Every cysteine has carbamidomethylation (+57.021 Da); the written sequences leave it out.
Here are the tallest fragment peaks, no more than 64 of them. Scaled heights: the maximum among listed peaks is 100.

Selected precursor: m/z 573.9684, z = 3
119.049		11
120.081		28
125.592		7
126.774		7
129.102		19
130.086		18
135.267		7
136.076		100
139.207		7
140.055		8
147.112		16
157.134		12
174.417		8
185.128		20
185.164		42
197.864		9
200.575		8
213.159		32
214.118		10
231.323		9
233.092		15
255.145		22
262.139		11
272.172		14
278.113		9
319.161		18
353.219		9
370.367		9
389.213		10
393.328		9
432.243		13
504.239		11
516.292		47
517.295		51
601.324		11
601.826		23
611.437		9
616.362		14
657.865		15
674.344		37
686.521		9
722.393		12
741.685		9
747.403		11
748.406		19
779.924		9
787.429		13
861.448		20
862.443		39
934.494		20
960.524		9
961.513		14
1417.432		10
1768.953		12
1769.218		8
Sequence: YNQLLRIEEELGDK - 0.99
Modified residues: none | Chemical formula: C75H122N20O26 | Mass error: -0.3 ppm | Intensity explained: 24% | Backbone bonds with an ion: 7 of 13 | Source protein: phosphopyruvate hydratase (ENO1, A0A671TQW0) | Species: Sparus aurata | Order not fixed by the main ion series: Y1-N2, L5-E10
Peak assignments: 129.102 (y(1)-H2O), 130.086 (y(1)-NH3), 136.076 (immonium Y), 147.112 (y(1)), 262.139 (y(2)), 278.113 (b(2)), 319.161 (y(3)), 432.243 (y(4)), 601.324 (y(10) 2+), 657.865 (y(11) 2+)

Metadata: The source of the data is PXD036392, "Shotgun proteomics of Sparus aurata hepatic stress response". The sample material stems from Sparus aurata. The sample: material: liver; trial: overcrowding; time: 54 days. Protein cleavage by trypsin. For these measurements the instrument was Q Exactive.